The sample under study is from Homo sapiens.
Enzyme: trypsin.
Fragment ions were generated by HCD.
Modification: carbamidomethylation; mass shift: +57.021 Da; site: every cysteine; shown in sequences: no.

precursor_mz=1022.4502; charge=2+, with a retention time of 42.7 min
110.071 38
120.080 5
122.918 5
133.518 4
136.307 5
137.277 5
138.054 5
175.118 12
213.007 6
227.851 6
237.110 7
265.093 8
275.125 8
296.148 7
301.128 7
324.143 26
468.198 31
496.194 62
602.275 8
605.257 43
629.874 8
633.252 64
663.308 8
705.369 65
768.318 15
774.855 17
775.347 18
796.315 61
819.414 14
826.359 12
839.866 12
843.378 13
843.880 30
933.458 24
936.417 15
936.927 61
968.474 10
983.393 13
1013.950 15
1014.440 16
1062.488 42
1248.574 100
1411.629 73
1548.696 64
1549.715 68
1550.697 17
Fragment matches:
175.118 → y1 +R
705.369 → y7
819.414 → y8 +N
933.458 → y9 +N
1062.488 → y10 +E
1248.574 → y11 +W
1411.629 → y12 +Y
1548.696 → y13 +H
774.855 → y13^2+
843.378 → y14^2+ +H
936.417 → y15^2+ +W
496.194 → b4
633.252 → b5 +H
796.315 → b6 +Y
468.198 → a4
605.257 → a5
768.318 → a6
1013.950 → prec-NH3^2+
275.125 → int(HH)
296.148 → int(WH-CO)
301.128 → int(HY)
324.143 → int(WH)
110.071 → imm(H)
120.080 → imm(F)
Call: GN[+0.9840]WHHYWENNPSAGAFR, near certain, 99%
PTMs: deamidation on N2
Calculated mass: 2042.8772 Da
From protein: CMP-N-acetylneuraminate-beta-galactosamide-alpha-2,3-sialyltransferase 1 (ST3GAL1, Q11201)
Position in protein: 295-311
Observed mass: 2042.886 Da
Order taken from the database: G1-N2, P11-F16